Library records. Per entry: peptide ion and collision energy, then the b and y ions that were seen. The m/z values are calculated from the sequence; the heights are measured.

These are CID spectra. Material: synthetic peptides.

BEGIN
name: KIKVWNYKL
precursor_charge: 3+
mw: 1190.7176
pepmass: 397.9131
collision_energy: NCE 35
|| MZ || Abundance || label ||
|| 132.102 || 8 || y(1) ||
|| 475.777 || 17 || y(7)++ ||
|| 530.819 || 17 || b(8)++ ||
|| 532.319 || 100 || y(8)++ ||
END

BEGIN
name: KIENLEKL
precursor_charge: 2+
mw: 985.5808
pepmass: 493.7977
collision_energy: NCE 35
|| MZ || Abundance || label ||
|| 242.186 || 5 || b(2) ||
|| 243.140 || 6 || b(4)++ ||
|| 260.197 || 25 || y(2) ||
|| 371.229 || 18 || b(3) ||
|| 389.239 || 6 || y(3) ||
|| 428.250 || 15 || b(7)++ ||
|| 429.750 || 4 || y(7)++ ||
|| 485.272 || 100 || b(4) ||
|| 502.324 || 3 || y(4) ||
|| 598.356 || 12 || b(5) ||
|| 616.366 || 17 || y(5) ||
|| 727.398 || 79 || b(6) ||
|| 745.409 || 42 || y(6) ||
|| 855.493 || 21 || b(7) ||
|| 858.493 || 41 || y(7) ||
END

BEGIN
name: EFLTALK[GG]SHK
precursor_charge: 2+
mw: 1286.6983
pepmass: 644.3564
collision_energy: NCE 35
|| MZ || Abundance || label ||
|| 277.118 || 30 || b(2) ||
|| 284.172 || 44 || y(2) ||
|| 363.716 || 2 || y(5)++ ||
|| 371.204 || 65 || y(3) ||
|| 390.202 || 25 || b(3) ||
|| 399.235 || 16 || y(6)++ ||
|| 449.759 || 32 || y(7)++ ||
|| 459.258 || 13 || b(7)++ ||
|| 491.250 || 8 || b(4) ||
|| 502.774 || 83 || b(8)++ ||
|| 506.301 || 68 || y(8)++ ||
|| 562.287 || 20 || b(5) ||
|| 571.304 || 19 || b(9)++ ||
|| 579.835 || 79 || y(9)++ ||
|| 613.342 || 100 || y(4) ||
|| 675.371 || 13 || b(6) ||
|| 726.426 || 77 || y(5) ||
|| 797.463 || 88 || y(6) ||
|| 898.510 || 97 || y(7) ||
|| 917.509 || 38 || b(7) ||
|| 1004.541 || 29 || b(8) ||
|| 1011.595 || 23 || y(8) ||
|| 1141.600 || 28 || b(9) ||
|| 1158.663 || 11 || y(9) ||
END